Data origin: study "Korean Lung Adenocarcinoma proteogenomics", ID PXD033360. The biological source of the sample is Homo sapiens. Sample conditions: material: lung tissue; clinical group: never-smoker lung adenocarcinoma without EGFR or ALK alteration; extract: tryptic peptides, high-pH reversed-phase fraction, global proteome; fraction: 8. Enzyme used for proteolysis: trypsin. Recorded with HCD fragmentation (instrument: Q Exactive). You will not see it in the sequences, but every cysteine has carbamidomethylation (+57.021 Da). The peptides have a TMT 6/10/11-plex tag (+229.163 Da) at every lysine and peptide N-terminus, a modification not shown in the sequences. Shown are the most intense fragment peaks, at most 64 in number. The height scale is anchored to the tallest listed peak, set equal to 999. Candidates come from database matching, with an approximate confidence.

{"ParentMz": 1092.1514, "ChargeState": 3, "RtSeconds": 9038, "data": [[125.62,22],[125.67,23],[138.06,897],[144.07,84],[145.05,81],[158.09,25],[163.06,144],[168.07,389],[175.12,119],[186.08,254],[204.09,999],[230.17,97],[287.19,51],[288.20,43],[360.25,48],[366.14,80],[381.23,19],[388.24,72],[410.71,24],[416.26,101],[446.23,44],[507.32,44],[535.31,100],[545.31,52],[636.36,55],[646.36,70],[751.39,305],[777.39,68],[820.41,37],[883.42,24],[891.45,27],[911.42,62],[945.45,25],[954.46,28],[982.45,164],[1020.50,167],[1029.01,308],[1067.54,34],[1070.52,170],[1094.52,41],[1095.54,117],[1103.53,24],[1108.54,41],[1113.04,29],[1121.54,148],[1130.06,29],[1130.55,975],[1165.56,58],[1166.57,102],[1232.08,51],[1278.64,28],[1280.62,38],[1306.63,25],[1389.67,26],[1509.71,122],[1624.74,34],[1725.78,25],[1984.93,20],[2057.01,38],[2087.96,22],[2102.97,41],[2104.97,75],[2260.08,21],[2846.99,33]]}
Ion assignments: 138.06 is ox HexNAc fragment | 144.07 is ox HexNAc fragment | 158.09 is y1-17 | 168.07 is ox HexNAc-2H2O | 175.12 is y1 | 186.08 is ox HexNAc-H2O | 204.09 is ox HexNAc | 230.17 is cleaved tag | 287.19 is b1 | 288.20 is y2 | 360.25 is a2 | 366.14 is ox HexHexNAc | 388.24 is b2 | 416.26 is y3 | 446.23 is y7(2+) | 507.32 is a3 | 535.31 is b3 | 545.31 is y4 | 636.36 is b4 | 646.36 is y5 | 751.39 is b5 | 777.39 is y6 | 883.42 is a6 | 911.42 is b6 | 945.45 is y8-17 | 954.46 is a7 | 982.45 is b7 | 1029.01 is Y0(2+) | 1067.54 is a8 | 1095.54 is b8 | 1130.55 is Y1(2+) | 1166.57 is b9 | 1232.08 is Y2(2+) | 1280.62 is b10 | 1306.63 is y11 | 2057.01 is Y0 | 2260.08 is Y1
Assignment: GTFTDCALAN(+1216.42)MTEQIR as its M+1 isotope
Assignment confidence: 90%
Mods: an N-glycan of composition HexNAc2Hex5 on N10
Formula: C129[13C]4H218N25[15N]O64S2
Calculated monoisotopic mass: 3272.4149 Da
Intensity explained: 80%
Backbone bonds with an ion: 15 of 15
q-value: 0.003
Observed mass: 3273.432 Da (M+1 peak)